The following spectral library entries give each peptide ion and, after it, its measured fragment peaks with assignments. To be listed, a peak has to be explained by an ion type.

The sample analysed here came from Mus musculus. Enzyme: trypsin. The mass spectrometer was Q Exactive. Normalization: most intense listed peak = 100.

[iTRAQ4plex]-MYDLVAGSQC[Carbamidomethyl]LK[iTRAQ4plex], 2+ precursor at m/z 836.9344
"136.076","11" = immonium Y;"145.108","42" = intact tag;"248.155","9" = a1;"276.149","16" = b1;
"291.215","56" = y1;"404.299","21" = y2;"439.212","6" = b2;"554.240","100" = b3;
"564.330","17" = y3;"639.331","6" = a4;"667.325","30" = b4;"675.361","6" = y4-17;
"766.393","11" = b5;"779.419","6" = y5;"907.479","22" = y7;"1006.555","7" = y8;
"1119.635","5" = y9
Chance of being right: 99%

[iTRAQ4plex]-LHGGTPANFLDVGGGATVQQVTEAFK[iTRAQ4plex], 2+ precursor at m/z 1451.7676
"110.071","23" = immonium H;"145.109","17" = intact tag;"195.087","10" = internal HG;"230.198","7" = a1;
"252.109","12" = internal HGG;"257.124","11" = internal QQ;"258.193","13" = b1;"283.141","15" = internal PAN;
"291.215","80" = y1;"302.134","8" = internal TEA;"353.156","14" = internal HGGT;"356.193","9" = internal VQQ;
"367.257","13" = a2;"395.252","33" = b2;"430.209","14" = internal PANF;"438.283","74" = y2;
"452.274","14" = b3;"509.326","71" = y3;"543.293","7" = internal PANFL;"582.347","20" = a5;
"592.332","100" = b5-18;"610.342","38" = b5;"620.353","12" = y4-18;"638.363","36" = y4;
"658.321","20" = internal PANFLD;"739.412","62" = y5;"769.396","8" = b15(2+);"778.434","18" = b7;
"804.913","6" = b16(2+);"838.480","29" = y6;"846.435","7" = b17-18(2+);"892.476","32" = b8;
"949.512","13" = y7-17;"966.542","15" = y7;"1011.550","12" = a9;"1039.543","25" = b9;
"1076.579","8" = y8-18;"1077.575","11" = y8-17;"1094.596","19" = y8;"1152.631","11" = b10;
"1193.667","7" = y9;"1267.655","34" = b11;"1366.730","7" = b12;"1536.820","10" = y14
Chance of being right: 99%

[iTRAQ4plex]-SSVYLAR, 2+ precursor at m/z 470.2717
"112.087","6" = immonium R-17;"136.076","35" = immonium Y;"145.108","15" = intact tag;"157.108","3" = y1-18;
"157.133","3" = internal LA-28;"158.092","23" = y1-17;"159.113","2" = internal SV-28;"175.119","100" = y1;
"185.128","4" = internal LA;"187.108","4" = internal SV;"204.145","16" = a1;"229.129","28" = y2-17;
"232.141","14" = b1;"235.144","3" = internal VY-28;"246.156","9" = y2;"249.159","13" = internal YL-28;
"263.139","8" = internal VY;"277.155","11" = internal YL;"291.178","3" = a2;"301.162","5" = b2-18;
"319.173","18" = b2;"342.214","18" = y3-17;"348.192","3" = internal YLA;"350.171","13" = internal SVY;
"359.241","11" = y3;"376.222","3" = internal VYL;"390.247","21" = a3;"400.231","9" = b3-18;
"418.241","59" = b3;"461.267","3" = precursor-18(2+);"463.252","2" = internal SVYL;"505.276","13" = y4-17;
"522.302","28" = y4;"553.310","16" = a4;"581.305","55" = b4;"621.372","16" = y5;
"691.380","3" = y6-17;"694.390","11" = b5;"708.404","59" = y6;"765.428","9" = b6
Chance of being right: 99%

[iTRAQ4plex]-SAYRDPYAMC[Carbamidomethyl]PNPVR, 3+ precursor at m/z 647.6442
"104.053","14" = immonium M;"133.043","32" = immonium C(cam);"136.076","50" = immonium Y;"145.108","56" = intact tag;
"158.092","15" = y1-17;"169.134","26" = internal PV-28;"175.119","92" = y1;"197.128","18" = internal PV;
"212.103","29" = internal PN;"232.141","14" = b1;"311.675","18" = b4(2+);"332.160","15" = internal PYA;
"354.213","51" = y3-17;"369.188","94" = b5(2+);"371.240","41" = y3;"372.133","12" = internal C[Carbamidomethyl]PN;
"417.714","12" = b6(2+);"466.242","15" = b3;"468.256","23" = y4-17;"485.284","14" = y4;
"499.247","31" = b7(2+);"534.765","51" = b8(2+);"565.309","15" = y5-17;"582.336","100" = y5;
"600.286","25" = b9(2+);"605.317","13" = b4-17;"680.301","20" = b10(2+);"720.343","67" = b5-17;
"725.339","10" = y6-17;"737.370","20" = b5;"742.367","42" = y6;"855.398","15" = y14(2+);
"873.407","41" = y7;"944.444","40" = y8;"997.490","11" = b7;"1040.529","19" = a8;
"1068.524","23" = b8;"1171.571","16" = a9;"1199.565","15" = b9;"1204.559","82" = y10
Chance of being right: 99%